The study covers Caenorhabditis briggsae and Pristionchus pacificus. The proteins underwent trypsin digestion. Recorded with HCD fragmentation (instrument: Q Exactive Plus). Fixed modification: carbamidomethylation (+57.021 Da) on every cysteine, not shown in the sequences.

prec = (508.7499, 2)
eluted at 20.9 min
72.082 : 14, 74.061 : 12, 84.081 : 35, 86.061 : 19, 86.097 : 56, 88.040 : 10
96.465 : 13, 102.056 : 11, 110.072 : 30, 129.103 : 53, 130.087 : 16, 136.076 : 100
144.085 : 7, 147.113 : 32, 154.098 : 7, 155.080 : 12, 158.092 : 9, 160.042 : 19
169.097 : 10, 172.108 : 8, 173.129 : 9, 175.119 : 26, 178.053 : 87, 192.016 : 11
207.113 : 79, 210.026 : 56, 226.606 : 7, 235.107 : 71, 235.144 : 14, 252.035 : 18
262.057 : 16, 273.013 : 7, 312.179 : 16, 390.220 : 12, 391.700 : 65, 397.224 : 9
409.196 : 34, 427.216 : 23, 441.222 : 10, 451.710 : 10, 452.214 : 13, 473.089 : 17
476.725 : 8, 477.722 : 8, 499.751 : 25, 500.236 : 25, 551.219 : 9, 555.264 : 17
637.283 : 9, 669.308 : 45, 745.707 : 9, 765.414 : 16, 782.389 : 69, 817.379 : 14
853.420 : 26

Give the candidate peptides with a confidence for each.
YALNNEHR [very strong, 99%]

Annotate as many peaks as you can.
136.076 [immonium Y], 207.113 [a2], 235.107 [b2], 782.389 [y6], 391.700 [y6++], 86.097 [immonium L/I], 669.308 [y5], 110.072 [immonium H], 853.420 [y7], 175.119 [y1], 499.751 [precursor-H2O++], 500.236 [precursor-NH3++], 427.216 [y7++], 555.264 [y4], 312.179 [y2], 102.056 [immonium E], 441.222 [y3], 158.092 [y1-NH3]